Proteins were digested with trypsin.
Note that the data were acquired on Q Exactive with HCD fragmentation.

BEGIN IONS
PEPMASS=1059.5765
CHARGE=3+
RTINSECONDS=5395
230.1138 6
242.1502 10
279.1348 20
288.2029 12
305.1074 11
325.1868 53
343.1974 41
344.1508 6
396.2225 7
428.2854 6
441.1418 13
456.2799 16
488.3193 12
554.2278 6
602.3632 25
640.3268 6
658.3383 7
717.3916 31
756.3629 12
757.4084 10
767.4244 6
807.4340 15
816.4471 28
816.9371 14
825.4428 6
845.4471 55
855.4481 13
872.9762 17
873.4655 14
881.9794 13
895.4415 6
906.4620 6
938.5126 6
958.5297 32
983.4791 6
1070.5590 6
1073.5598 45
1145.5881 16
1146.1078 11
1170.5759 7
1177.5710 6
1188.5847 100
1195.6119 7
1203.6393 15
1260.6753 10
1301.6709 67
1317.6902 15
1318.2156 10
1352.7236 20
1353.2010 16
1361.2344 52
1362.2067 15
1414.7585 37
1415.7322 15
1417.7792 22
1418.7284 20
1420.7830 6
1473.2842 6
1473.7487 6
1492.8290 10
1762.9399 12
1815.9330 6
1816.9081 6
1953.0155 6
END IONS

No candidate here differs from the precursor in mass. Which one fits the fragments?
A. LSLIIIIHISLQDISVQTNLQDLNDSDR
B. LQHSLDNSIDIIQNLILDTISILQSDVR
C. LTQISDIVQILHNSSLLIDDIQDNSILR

Candidate C. Count the b and y ions that match: 0 for A, 3 for B and 23 for C.

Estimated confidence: secure
Marked peaks:
- int(TQ), 230.11
- int(QI), 242.15
- y2, 288.20
- b3-H2O, 325.19
- b3, 343.20
- a4, 428.29
- b4, 456.28
- y4, 488.32
- y5, 602.36
- b6-H2O, 640.33
- b6, 658.34
- y6, 717.39
- b15-H2O^2+, 816.45
- b15-NH3^2+, 816.94
- b15^2+, 825.44
- y7, 845.45
- b16-H2O^2+, 872.98
- b16-NH3^2+, 873.47
- b16^2+, 881.98
- b17^2+, 938.51
- y8, 958.53
- y9, 1073.56
- y20-NH3^2+, 1145.59
- y10-H2O, 1170.58
- y10, 1188.58
- y21^2+, 1203.64
- y11, 1301.67
- y23^2+, 1317.69
- y24-NH3^2+, 1352.72
- y24^2+, 1361.23
- y12, 1414.76
- y25^2+, 1417.78
- y26-NH3^2+, 1473.28
- b27-H2O^2+, 1492.83
- b16, 1762.94
- y16, 1815.93
- y17, 1953.02